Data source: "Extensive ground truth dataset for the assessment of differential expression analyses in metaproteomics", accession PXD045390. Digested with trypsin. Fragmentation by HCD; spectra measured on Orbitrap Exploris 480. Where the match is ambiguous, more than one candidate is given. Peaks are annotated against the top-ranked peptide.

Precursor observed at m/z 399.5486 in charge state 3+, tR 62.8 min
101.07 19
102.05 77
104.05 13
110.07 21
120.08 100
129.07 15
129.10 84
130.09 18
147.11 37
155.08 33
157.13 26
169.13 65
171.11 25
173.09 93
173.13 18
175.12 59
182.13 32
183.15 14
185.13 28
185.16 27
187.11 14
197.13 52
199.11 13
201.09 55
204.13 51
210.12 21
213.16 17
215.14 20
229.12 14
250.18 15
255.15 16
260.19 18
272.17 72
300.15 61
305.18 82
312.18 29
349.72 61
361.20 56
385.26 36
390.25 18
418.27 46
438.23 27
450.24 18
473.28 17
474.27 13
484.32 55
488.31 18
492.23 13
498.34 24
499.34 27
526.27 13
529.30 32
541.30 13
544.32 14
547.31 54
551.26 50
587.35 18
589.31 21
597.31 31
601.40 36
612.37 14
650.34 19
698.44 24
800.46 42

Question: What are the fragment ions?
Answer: 147.11 -> y1 +K; 204.13 -> y2 +G; 305.18 -> y3 +T; 418.27 -> y4 +I; 547.31 -> y5 +E; 551.26 -> b5; 650.34 -> b6 +V; 129.10 -> y1-H2O; 130.09 -> y1-NH3; 187.11 -> y2-NH3; 529.30 -> y5-H2O; 199.11 -> b2-NH3; 102.05 -> imm. E; 104.05 -> imm. M; 120.08 -> imm. F

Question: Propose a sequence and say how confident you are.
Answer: SKFMGVEITGK (almost certain, 99%)

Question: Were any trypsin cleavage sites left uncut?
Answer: 1, on the C-terminal side of K2.